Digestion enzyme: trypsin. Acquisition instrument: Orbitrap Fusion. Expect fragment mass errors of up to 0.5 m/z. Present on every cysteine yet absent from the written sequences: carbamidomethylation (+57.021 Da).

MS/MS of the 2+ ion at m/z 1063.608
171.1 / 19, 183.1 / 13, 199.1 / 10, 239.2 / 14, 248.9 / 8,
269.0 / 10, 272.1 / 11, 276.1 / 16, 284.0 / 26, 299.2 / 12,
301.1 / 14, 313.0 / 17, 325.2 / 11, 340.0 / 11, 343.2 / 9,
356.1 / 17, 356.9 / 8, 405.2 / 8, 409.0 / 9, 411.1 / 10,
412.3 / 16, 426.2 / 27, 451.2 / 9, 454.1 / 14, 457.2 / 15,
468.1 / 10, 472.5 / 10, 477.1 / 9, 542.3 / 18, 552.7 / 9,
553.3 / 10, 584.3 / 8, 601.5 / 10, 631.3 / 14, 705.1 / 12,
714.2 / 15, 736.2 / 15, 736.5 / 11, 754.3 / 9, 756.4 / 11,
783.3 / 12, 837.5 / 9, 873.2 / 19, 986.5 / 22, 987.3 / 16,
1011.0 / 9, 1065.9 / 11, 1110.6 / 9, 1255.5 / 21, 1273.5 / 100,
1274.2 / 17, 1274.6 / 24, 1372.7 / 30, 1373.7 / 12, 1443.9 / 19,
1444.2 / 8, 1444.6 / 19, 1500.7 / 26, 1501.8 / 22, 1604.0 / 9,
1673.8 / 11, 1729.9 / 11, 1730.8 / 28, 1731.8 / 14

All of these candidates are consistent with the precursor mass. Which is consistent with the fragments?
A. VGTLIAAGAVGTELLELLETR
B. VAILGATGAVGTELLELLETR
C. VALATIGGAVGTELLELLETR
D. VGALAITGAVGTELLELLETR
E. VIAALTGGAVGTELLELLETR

Candidate B. Totals of matched b and y ions: 10 for A, 14 for B, 12 for C, 11 for D and 12 for E.

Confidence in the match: confident, 99%
Peaks accounted for: b2 = 171.1; y2 = 276.1; b3 = 284.0; y3 = 405.2; a5 = 426.2; b5 = 454.1; y5 = 631.3; b9 = 754.3; y8 = 986.5; y8 isotope = 987.3; y11 = 1273.5; y12 = 1372.7; y12 isotope = 1373.7; y14 = 1500.7; y14 isotope = 1501.8; y17 = 1729.9